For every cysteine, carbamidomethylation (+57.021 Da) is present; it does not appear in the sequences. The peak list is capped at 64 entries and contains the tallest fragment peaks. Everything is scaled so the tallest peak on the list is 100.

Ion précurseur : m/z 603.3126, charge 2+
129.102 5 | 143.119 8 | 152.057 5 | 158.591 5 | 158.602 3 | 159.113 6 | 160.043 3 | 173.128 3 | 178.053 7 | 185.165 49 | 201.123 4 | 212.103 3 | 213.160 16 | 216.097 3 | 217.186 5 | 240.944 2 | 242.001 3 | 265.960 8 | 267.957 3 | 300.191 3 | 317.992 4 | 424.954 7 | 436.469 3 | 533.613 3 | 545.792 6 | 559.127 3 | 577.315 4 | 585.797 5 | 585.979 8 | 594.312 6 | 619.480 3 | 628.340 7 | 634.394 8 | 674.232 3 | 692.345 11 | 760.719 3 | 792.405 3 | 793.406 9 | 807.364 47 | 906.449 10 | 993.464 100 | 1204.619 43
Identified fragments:
577.315  y_5
692.345  y_6
807.364  y_7
906.449  y_8
993.464  y_9
213.160  b_2
300.191  b_3
185.165  a_2
594.312  p-H2O(2+)
173.128  internal LS-CO
201.123  internal LS
Candidates:
1. VLSVDDSALMR 99%
PTMs: none; Elemental formula: C50H88N14O18S; Theoretical neutral mass: 1204.6122 Da; Error: -1.3 ppm; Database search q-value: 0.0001; Source protein: Protein-glutamate methylesterase/protein-glutamine glutaminase (cheB, Q8XCF9); Neutral mass: 1204.611 Da; Residues whose order the peaks leave open: V1-L2, S7-R11

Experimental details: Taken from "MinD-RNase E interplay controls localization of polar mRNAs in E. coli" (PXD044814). Species sampled: Escherichia coli. Sample conditions: strain: chi1488 (minicell-producing); material: minicells (cell poles); extract: anti-GFP pull-down of MS2-GFP-bound RNA, on-bead tryptic digest. Protein digestion was performed with trypsin. The instrument used was Q Exactive Plus. Fragments with a clear isotope pattern were recalculated as singly charged ions.